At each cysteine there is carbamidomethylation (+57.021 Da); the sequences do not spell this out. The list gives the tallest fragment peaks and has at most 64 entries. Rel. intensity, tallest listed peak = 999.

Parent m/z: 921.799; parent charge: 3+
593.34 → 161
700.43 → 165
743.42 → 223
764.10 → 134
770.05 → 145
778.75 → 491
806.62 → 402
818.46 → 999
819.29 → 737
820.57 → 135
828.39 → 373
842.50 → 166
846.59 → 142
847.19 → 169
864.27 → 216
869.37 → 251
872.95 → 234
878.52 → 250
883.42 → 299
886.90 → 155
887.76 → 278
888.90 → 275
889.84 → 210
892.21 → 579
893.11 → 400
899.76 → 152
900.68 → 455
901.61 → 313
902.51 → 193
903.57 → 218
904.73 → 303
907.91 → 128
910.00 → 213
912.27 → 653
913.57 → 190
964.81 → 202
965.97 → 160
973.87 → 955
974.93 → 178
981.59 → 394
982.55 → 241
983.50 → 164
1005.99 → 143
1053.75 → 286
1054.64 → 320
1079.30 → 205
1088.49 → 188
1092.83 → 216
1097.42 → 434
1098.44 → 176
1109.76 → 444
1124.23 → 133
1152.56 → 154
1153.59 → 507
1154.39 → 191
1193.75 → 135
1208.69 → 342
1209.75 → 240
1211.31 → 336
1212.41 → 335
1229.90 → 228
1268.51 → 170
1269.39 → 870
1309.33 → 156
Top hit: VKDDIESLHDKFKVQYPQSQACK
Match confidence: 99%
PTMs: only the fixed ones; Chemical formula: C121H191N33O39S; Bonds covered: 14 of 22; Source protein: Cytoplasmic dynein 1 heavy chain 1 (Dync1h1, Q9JHU4); Residues: 610-632; Order not shown by the fragments: V1-D3, S7-L8, K11-K13, P17-Q18, S19-Q20, A21-C22
Marked peaks: y5 = 593.34, b6 = 700.43, b13++ = 778.75, y13++ = 806.62, y7 = 818.46, b14++ = 828.39, y14++ = 864.27, b15++ = 892.21, b8 = 900.68, b8 isotope = 901.61, b16-H2O++ = 964.81, b16++ = 973.87, y8 = 981.59, y8 isotope = 982.55, y18++ = 1097.42, y9 = 1109.76, y19++ = 1153.59, b20++ = 1193.75, y10 = 1208.69, y10 isotope = 1209.75, y20++ = 1211.31, b22++ = 1309.33

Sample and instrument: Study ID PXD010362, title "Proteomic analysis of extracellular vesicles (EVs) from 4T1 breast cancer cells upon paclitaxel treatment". The sample is from Mus musculus. Conditions of this sample: strain: 4T1; material: extracellular vesicles; treatment: paclitaxel; time: 72 h; medium: EV-depleted medium with 5% FBS. Recorded on LTQ Orbitrap Elite. Expect fragment mass errors of up to 0.5 m/z.